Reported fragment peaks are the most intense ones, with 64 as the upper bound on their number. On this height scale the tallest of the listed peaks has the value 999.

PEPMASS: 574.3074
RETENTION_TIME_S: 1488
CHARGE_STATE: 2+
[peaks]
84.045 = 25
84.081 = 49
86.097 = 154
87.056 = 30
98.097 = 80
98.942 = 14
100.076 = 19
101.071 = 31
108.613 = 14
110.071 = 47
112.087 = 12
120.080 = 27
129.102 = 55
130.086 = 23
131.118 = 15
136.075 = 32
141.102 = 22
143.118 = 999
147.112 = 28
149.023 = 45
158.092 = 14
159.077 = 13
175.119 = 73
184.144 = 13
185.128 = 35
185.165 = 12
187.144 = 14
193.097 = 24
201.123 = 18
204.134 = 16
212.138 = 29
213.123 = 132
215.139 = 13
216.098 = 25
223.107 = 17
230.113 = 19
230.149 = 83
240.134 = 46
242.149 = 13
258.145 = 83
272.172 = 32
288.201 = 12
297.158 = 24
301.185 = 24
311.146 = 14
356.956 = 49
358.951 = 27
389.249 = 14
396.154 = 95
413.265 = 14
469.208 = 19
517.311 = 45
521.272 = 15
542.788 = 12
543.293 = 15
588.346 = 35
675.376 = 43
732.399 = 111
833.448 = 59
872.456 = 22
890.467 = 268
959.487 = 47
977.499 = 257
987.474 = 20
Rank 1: [+57.0215]-LSGTGSAGATIR
Chance of being right: 0.85
Next best: another sequence or form (0.15)
Mods: carbamidomethylation on the N-terminus
Chemical formula: C46H82N16O18
Monoisotopic mass: 1146.5993 Da
Precursor error: +0.8 ppm
Matched intensity: 67%
Backbone bonds with an ion: 10 of 11
Measured neutral mass: 1146.600 Da
Residues whose order the peaks leave open: G8-A9
Interpreted peaks:
ion	m/z
y1	175.119
y2	288.201
y3	389.249
y5	517.311
y6	588.346
y7	675.376
y8	732.399
y9	833.448
y10	890.467
y11	977.499
b2	258.145
y1-NH3	158.092
y10-H2O	872.456
y11-H2O	959.487
b2-H2O	240.134
b3-H2O	297.158
a1	143.118
a2	230.149
internal GT	159.077
internal TI-CO	187.144
internal TI	215.139
internal GTG	216.098
internal GAT	230.113
Imm-L/I	86.097
Imm-R-NH3	112.087

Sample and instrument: Protein digestion was performed with trypsin. MS/MS fragmentation: HCD.